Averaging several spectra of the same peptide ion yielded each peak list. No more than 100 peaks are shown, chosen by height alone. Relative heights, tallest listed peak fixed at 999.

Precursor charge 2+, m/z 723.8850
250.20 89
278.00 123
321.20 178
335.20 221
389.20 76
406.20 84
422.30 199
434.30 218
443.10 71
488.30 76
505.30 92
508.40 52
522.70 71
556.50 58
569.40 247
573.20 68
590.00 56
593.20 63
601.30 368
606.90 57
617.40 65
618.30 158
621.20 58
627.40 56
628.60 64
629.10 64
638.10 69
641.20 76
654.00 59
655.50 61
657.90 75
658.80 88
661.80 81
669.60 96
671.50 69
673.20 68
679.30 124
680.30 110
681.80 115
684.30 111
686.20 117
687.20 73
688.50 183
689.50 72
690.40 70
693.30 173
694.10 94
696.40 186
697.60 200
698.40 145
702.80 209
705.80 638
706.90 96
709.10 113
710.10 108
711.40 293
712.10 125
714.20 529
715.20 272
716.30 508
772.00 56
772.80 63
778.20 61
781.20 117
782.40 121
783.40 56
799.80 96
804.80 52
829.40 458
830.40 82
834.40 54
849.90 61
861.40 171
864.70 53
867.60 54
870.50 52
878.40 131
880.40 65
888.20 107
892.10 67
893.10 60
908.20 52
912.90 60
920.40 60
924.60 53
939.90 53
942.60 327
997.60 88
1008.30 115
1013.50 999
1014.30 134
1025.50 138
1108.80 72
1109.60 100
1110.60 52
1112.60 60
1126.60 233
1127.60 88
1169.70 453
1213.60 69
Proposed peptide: NYGVALLFFTSSK
Conf.: 0.99
Lower-ranked matches: none close
Elemental formula: C69H103N15O19; Matched intensity: 43%; Bonds covered: 10 of 12; Order not fixed by the main ion series: N1-Y2, S12-K13
Peak labels: 1013.50 y9 | 716.30 y6 | 829.40 y7 | 1169.70 y11 | 601.30 b6-NH3 | 942.60 y8 | 569.40 y5 | 1126.60 b10 | 335.20 b3 | 434.30 b4 | 422.30 y4 | 321.20 y3 | 861.40 b8-NH3 | 618.30 b6 | 1025.50 b9 | 878.40 b8 | 278.00 b2 | 1109.60 b10-NH3 | 505.30 b5 | 250.20 a2 | 1127.60 b10 isotope | 830.40 y7 isotope | 488.30 b5-NH3 | 1213.60 b11 | 1112.60 y10 | 924.60 y8-H2O | 1110.60 b10-NH3 isotope

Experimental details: Species of origin: Schizosaccharomyces pombe. Precursors were fragmented using CID. Low-resolution MS/MS; allow 0.5 m/z on fragment masses.